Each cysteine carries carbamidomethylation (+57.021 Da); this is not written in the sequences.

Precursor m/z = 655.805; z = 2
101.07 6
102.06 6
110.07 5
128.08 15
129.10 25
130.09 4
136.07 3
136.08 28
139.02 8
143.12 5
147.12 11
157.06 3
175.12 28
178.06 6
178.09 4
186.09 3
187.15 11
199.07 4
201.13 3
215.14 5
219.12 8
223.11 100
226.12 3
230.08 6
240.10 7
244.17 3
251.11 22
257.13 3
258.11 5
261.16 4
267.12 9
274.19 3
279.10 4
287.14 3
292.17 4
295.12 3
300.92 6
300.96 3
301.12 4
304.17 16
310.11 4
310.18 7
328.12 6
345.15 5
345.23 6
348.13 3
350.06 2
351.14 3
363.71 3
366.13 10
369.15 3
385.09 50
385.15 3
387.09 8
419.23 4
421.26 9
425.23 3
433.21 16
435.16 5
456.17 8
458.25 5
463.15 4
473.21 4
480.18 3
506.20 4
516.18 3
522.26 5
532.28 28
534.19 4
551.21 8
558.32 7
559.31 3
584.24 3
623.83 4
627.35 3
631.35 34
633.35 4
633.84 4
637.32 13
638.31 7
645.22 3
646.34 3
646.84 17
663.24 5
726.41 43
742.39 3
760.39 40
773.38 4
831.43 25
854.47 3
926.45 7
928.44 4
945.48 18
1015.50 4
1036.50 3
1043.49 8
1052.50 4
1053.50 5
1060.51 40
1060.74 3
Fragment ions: y1 +R at 175.12, y2 +E at 304.17, y3 +E at 433.21, y4 +V at 532.28, y5 +V at 631.35, y6 +E at 760.39, y7 +A at 831.43, y8 +N at 945.48, y9 +D at 1060.51, b2 +SY at 251.11, b3 +D at 366.13, b4 +N at 480.18, y2-17 at 287.14, y8-17 at 928.44, y9-17 at 1043.49, b3-18 at 348.13, b4-17 at 463.15, b5-17 at 534.19, b6-17 at 663.24, a2 at 223.11, int(NA) at 186.09, int(DN) at 230.08, int(YD) at 279.10, int(DNA) at 301.12, immonium E at 102.06, immonium Y at 136.08
Best candidate: SYDNAEVVEER [secure]
Calculated mass: 1309.5786 Da
Source protein: CTP synthase (pyrG, A0AAW8REQ4)
Protein positions: 449-459
Species: Carnobacterium divergens
Stretches of unproven order: S1-Y2

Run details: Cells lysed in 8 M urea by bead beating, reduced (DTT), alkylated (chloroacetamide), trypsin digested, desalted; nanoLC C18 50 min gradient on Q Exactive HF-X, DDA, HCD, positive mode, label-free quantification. Experimental condition: material: bacterial cells; medium: meat simulation medium; time: exponential growth phase. Proteins were cut into peptides with trypsin. Fragmentation by HCD; spectra measured on Q Exactive HF-X.